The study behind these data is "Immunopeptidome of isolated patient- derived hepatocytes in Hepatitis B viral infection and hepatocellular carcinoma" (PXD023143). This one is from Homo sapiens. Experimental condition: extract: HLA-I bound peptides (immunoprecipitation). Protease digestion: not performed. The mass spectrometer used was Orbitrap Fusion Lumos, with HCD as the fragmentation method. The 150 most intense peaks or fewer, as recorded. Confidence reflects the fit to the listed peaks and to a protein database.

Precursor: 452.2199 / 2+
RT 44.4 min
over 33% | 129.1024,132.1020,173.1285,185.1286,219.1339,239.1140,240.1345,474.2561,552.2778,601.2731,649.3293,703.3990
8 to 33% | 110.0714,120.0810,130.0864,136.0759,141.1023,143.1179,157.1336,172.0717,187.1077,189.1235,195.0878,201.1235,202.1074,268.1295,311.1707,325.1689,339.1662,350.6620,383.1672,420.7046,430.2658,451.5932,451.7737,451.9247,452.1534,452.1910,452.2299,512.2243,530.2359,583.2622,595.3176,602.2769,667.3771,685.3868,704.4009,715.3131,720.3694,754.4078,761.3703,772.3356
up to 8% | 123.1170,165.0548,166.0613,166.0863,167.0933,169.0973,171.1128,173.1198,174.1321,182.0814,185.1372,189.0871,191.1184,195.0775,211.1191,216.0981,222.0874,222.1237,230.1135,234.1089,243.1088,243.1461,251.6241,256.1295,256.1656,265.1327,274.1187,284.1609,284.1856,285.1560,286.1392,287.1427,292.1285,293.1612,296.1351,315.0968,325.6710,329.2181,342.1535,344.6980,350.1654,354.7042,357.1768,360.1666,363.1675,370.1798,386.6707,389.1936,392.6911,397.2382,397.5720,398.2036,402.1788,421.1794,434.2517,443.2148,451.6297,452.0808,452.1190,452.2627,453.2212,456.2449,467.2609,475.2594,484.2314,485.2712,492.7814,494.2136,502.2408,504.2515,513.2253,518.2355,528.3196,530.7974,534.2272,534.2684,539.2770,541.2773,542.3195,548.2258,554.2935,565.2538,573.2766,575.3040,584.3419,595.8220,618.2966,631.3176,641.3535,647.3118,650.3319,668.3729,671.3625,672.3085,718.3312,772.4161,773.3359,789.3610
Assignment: THGSFANGI, probability 99%
Modifications: none | Molecular formula: C39H58N12O13 | Explained intensity: 23% | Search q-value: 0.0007 | Observed mass: 902.425 Da | Order not shown by the fragments: T1-H2
Ion assignments: 110.0714 immonium H, 120.0810 immonium F, 132.1020 y1, 171.1128 y2-H2O, 189.1235 y2, 211.1191 a2, 239.1140 b2, 243.1088 int(ANG), 274.1187 int(GSF-H2O), 285.1560 y3-H2O, 286.1392 y3-NH3, 292.1285 int(GSF), 296.1351 b3, 357.1768 y4-NH3, 363.1675 int(GSFA), 383.1672 b4, 386.6707 b8++, 392.6911 y8-H2O++, 443.2148 p-H2O++, 502.2408 a5, 512.2243 b5-H2O, 513.2253 b5-H2O 13C, 530.2359 b5, 573.2766 a6, 583.2622 b6-H2O, 601.2731 b6, 602.2769 b6 13C, 647.3118 y7-H2O, 715.3131 b7, 772.3356 b8, 773.3359 b8 13C